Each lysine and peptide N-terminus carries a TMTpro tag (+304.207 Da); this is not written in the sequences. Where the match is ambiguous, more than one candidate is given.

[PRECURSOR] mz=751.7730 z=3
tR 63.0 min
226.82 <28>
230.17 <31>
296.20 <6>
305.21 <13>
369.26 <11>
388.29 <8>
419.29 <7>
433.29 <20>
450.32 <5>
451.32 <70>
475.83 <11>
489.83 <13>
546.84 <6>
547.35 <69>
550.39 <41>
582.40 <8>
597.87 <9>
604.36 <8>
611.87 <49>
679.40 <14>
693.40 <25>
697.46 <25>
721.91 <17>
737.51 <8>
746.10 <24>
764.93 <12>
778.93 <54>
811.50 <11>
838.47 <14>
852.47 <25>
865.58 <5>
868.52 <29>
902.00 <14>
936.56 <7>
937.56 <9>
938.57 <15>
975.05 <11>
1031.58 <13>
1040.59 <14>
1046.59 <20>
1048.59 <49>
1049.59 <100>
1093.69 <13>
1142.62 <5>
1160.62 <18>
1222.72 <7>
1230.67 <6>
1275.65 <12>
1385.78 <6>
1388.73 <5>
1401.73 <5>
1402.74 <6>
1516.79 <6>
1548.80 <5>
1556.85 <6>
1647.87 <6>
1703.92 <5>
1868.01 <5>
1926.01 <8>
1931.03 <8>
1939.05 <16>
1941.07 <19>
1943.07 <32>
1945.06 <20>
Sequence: KQIDEYGNFVK (confidence 99%)
PTMs: only the fixed ones | Elemental formula: C85[13C]21H168N18[15N]6O28 | Precursor error: -0.7 ppm | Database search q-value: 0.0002
Annotation:
226.82 <28> "none"
230.17 <31> "none"
296.20 <6> "none"
305.21 <13> "intact tag"
369.26 <11> "b1++"
388.29 <8> "none"
419.29 <7> "none"
433.29 <20> "b2++"
450.32 <5> "none"
451.32 <70> "y1"
475.83 <11> "none"
489.83 <13> "b3++"
546.84 <6> "none"
547.35 <69> "b4++"
550.39 <41> "y2"
582.40 <8> "none"
597.87 <9> "none"
604.36 <8> "none"
611.87 <49> "b5++"
679.40 <14> "none"
693.40 <25> "b6++"
697.46 <25> "y3"
721.91 <17> "b7++"
737.51 <8> "b1"
746.10 <24> "parent-NH3+++"
764.93 <12> "none"
778.93 <54> "b8++"
811.50 <11> "y4"
838.47 <14> "none"
852.47 <25> "b9++"
865.58 <5> "b2"
868.52 <29> "y5"
902.00 <14> "b10++"
936.56 <7> "none"
937.56 <9> "none"
938.57 <15> "none"
975.05 <11> "none"
1031.58 <13> "y6"
1040.59 <14> "none"
1046.59 <20> "none"
1048.59 <49> "none"
1049.59 <100> "none"
1093.69 <13> "b4"
1142.62 <5> "y7-H2O"
1160.62 <18> "y7"
1222.72 <7> "b5"
1230.67 <6> "none"
1275.65 <12> "y8"
1385.78 <6> "b6"
1388.73 <5> "y9"
1401.73 <5> "none"
1402.74 <6> "none"
1516.79 <6> "y10"
1548.80 <5> "none"
1556.85 <6> "b8"
1647.87 <6> "none"
1703.92 <5> "b9"
1868.01 <5> "none"
1926.01 <8> "none"
1931.03 <8> "none"
1939.05 <16> "none"
1941.07 <19> "none"
1943.07 <32> "none"
1945.06 <20> "none"

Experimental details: Proteins were cut into peptides with trypsin. Instrument: Orbitrap Fusion Lumos.